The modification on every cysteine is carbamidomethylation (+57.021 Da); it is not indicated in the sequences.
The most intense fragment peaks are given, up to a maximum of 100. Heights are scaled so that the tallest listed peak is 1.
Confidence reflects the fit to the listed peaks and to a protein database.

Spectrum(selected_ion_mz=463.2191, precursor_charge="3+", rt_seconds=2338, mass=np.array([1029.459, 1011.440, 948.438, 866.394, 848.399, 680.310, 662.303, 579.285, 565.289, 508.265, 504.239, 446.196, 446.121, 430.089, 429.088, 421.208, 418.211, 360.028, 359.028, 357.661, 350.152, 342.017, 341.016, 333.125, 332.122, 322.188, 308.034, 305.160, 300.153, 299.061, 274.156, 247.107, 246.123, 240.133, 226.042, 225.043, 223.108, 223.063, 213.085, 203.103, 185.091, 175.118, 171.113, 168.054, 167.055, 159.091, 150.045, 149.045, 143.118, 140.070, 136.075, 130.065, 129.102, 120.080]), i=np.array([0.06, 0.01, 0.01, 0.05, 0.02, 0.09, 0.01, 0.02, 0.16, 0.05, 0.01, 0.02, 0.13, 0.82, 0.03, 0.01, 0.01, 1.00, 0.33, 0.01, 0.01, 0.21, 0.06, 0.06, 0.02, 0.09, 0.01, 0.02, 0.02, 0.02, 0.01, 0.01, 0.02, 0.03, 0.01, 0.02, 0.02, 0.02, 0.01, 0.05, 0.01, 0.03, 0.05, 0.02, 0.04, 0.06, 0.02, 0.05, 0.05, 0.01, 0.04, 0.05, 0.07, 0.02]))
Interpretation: TEKYWDGWFR
P(correct): 0.99
Molecular formula: C67H86N16O17 | Calculated monoisotopic mass: 1386.6357 Da | Share of listed intensity explained: 20% | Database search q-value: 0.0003 | Protein match: Protein phosphatase methylesterase 1 (PPME1, Q9Y570) | Measured neutral mass: 1386.635 Da
Interpreted peaks:
mz,ion
120.080,immonium F
136.075,immonium Y
159.091,immonium W
175.118,y1
203.103,a2
213.085,b2-18
246.123,y3-17(2+)
305.160,y2-17
322.188,y2
421.208,internal EKY
504.239,b4-18
508.265,y3
565.289,y4
579.285,y8(2+)
662.303,y5-18
680.310,y5
848.399,y6-18
866.394,y6
1011.440,y7-18
1029.459,y7

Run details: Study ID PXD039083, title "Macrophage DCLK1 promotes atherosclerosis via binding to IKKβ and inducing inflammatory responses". Sampled organism(s): Homo sapiens. Experimental condition: strain: HEK293T; material: cell lysate immunoprecipitate; genotype: Flag-DCLK1 overexpression; extract: co-immunoprecipitation. Proteolytic enzyme: trypsin. Fragmentation was carried out by HCD, with Q Exactive Plus as the instrument.